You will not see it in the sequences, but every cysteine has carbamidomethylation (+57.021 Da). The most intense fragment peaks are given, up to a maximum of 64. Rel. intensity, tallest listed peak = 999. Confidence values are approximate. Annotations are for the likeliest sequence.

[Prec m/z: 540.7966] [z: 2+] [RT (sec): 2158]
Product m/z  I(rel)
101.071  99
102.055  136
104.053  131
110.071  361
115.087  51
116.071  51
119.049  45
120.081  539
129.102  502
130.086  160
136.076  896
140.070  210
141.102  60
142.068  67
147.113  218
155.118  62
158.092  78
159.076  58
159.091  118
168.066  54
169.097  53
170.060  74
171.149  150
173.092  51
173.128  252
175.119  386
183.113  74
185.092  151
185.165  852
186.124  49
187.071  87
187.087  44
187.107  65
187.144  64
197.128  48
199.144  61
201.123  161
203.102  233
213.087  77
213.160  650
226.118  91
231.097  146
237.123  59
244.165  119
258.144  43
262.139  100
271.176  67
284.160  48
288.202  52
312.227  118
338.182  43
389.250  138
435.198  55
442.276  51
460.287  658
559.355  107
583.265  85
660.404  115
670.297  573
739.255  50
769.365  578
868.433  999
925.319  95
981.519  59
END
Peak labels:
y1: 175.12
y2: 338.18
y4: 583.27
y5: 670.30
y6: 769.37
y7: 868.43
y8: 981.52
b2: 213.16
b3: 312.23
y1-NH3: 158.09
y3-NH3: 435.20
a2: 185.17
int VS-H2O: 169.10
int VV-CO: 171.15
int VS: 187.11
int VV: 199.14
immonium M: 104.05
immonium Y: 136.08
Candidate peptides:
#1 VIVVSMNYR, near certain, 99%
Modifications: none; Chemical formula: C48H81N13O13S; Theoretical neutral mass: 1079.5798 Da; Error: -1.0 ppm; Protein: Cholinesterase (BCHE, P06276); Position in protein: 167-175; Taxon: Homo sapiens; Neutral mass: 1079.579 Da; Residues whose order the peaks leave open: M6-N7

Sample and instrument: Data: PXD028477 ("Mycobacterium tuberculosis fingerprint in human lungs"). Species in the dataset: Homo sapiens and Mycobacterium tuberculosis H37Rv. Sample conditions: material: exhaled breath condensate; extract: total protein, trypsin digest. The peptides come from proteins digested with trypsin. Acquisition instrument: Q Exactive HF-X.